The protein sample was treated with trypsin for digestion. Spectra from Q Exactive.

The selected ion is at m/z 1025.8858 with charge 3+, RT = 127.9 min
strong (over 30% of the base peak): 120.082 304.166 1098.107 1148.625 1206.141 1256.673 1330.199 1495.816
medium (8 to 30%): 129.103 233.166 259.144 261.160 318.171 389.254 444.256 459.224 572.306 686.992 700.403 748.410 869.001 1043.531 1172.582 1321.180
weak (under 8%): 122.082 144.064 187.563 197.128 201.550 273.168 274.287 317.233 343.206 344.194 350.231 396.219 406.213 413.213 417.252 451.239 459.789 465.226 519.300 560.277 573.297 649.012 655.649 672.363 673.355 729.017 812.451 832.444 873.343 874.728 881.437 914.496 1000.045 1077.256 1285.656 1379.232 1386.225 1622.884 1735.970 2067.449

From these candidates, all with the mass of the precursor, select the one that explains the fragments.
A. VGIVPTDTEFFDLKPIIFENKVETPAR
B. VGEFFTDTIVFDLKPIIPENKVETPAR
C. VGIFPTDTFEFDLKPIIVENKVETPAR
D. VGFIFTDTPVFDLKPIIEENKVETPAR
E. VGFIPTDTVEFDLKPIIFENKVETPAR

VGFIFTDTPVFDLKPIIEENKVETPAR, option D. Counting the matched b and y ions gives 6 for A, 6 for B, 8 for C, 21 for D and 9 for E.

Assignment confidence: 99%
Peak labels: 343.206 y3; 444.256 y4; 573.297 y5; 672.363 y6; 914.496 y8; 1043.531 y9; 1172.582 y10; 1285.656 y11; 1495.816 y13; 748.410 y13^2+; 812.451 y14^2+; 869.001 y15^2+; 1000.045 y17^2+; 1098.107 y19^2+; 1148.625 y20^2+; 1206.141 y21^2+; 1256.673 y22^2+; 1330.199 y23^2+; 304.166 b3; 417.252 b4; 881.437 b8; 1321.180 y23-H2O^2+; 129.103 a2; 389.254 a4; 197.128 int(PV); 233.166 int(FI-CO); 261.160 int(FI); 344.194 int(PVF); 459.224 int(PVFD); 572.306 int(PVFDL); 700.403 int(PVFDLK); 120.082 imm F